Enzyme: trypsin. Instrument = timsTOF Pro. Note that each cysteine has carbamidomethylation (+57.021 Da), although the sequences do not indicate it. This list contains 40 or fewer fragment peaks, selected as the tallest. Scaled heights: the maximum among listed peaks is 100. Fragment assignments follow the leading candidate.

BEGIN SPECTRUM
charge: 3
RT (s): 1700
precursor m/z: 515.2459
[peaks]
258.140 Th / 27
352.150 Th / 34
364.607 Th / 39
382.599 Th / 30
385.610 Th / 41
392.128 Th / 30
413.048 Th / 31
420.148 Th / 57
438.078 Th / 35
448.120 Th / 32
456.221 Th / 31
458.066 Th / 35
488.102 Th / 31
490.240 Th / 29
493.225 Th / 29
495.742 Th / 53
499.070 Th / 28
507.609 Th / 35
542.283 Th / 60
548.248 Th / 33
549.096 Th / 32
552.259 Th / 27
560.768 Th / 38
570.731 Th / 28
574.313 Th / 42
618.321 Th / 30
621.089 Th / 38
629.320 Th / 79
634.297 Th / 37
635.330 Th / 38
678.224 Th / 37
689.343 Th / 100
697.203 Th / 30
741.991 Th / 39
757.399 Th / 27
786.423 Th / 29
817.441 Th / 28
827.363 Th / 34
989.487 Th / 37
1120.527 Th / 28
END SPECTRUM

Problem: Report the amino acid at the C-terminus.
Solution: It is lysine (K).

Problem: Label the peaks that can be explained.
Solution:
574.31	y5+
689.34	y6+ +D
817.44	y7+ +K
989.49	y9+ +GD
1120.53	y10+ +M
560.77	y10++
634.30	y11++ +F
258.14	y2-H2O+
552.26	y10-NH3++

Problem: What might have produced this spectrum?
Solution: LYFMGDKDGQLEK
Assignment confidence: 99%
Close rivals: n/a

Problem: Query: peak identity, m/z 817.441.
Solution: It is y7+ at m/z 817.441: the last 7 residues (KDGQLEK), charge 1+.

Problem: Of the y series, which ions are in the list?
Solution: y5, y6, y7, y9, y10 and y11.

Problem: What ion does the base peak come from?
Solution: At m/z 689.343 the ion is y6+, which denotes the last 6 residues (DGQLEK), charge 1+.